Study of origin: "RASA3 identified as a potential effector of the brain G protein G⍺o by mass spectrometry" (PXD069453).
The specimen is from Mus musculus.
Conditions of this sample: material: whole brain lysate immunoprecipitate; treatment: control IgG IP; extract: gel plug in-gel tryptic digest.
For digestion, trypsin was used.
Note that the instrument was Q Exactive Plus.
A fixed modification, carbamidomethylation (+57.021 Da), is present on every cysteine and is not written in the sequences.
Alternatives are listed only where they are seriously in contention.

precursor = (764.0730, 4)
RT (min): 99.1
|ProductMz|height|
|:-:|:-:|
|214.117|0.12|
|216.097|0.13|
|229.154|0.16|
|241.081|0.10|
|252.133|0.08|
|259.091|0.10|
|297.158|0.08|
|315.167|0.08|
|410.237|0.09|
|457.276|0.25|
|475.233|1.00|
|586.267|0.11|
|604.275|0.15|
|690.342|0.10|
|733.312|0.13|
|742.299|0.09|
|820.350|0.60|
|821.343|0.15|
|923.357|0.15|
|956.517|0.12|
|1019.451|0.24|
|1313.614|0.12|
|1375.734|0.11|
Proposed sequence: EGTQASEGYFSQSQEEEFAQSEEPCAK (confidence 60%)
Measured neutral mass: 3052.263 Da
Matched peaks:
| m/z | ion |
|---|---|
| 475.233 | y4 |
| 820.350 | y7 |
| 1019.451 | y9 |
| 604.275 | y5 |
| 923.357 | b9 |
| 216.097 | int SQ |
| 733.312 | y6 |
| 586.267 | y5-H2O |
| 259.091 | int EE |
| 241.081 | int EE-H2O |
| 742.299 | b8-H2O |